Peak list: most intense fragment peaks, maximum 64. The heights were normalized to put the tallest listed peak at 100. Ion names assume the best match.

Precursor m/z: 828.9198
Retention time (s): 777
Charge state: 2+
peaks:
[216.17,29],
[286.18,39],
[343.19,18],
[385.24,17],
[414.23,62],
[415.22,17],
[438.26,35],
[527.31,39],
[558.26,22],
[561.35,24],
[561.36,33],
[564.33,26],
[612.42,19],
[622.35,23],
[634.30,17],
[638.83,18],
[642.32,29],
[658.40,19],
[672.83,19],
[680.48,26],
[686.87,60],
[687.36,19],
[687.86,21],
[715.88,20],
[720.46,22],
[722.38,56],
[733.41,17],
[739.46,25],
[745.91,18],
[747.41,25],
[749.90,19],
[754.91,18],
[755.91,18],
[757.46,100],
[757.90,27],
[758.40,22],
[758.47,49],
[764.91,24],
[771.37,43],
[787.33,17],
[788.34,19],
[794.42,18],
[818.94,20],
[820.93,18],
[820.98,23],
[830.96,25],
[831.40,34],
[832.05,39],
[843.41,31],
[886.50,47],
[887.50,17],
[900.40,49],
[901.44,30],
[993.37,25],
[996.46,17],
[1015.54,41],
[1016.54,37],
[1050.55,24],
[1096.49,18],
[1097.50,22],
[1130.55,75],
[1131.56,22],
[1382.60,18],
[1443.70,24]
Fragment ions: y5 (561.36), y7 (757.46), y8 (886.50), y9 (1015.54), y10 (1130.55), y11²⁺ (622.35), y12²⁺ (686.87), y13 (1443.70), y13²⁺ (722.38), y14²⁺ (757.90), b5 (414.23), b6 (527.31), b7 (642.32), b8 (771.37), b9 (900.40), b11 (1096.49), b14 (1382.60), y7-H2O (739.46), b5+i (415.22), y8+i (887.50), b9+i (901.44), y10+i (1131.56)
Assignment: AAAAEIDEEPVSKAKQ
Match probability: 99%
Chemical formula: C70H117N19O27; Calculated mass: 1655.8366 Da; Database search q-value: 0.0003; From protein: Nascent polypeptide-associated complex subunit alpha (NACA, Q13765); Position in protein: 54-69; Cleavage: one end was not made by the enzyme

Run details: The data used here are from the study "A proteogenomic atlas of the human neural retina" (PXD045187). Sample: Homo sapiens. Recorded for this sample: material: neural retina; clinical group: healthy (no visual impairment). The proteins were cleaved with chymotrypsin. Acquisition instrument: timsTOF Pro 2. Fragment tolerance: 0.5 m/z.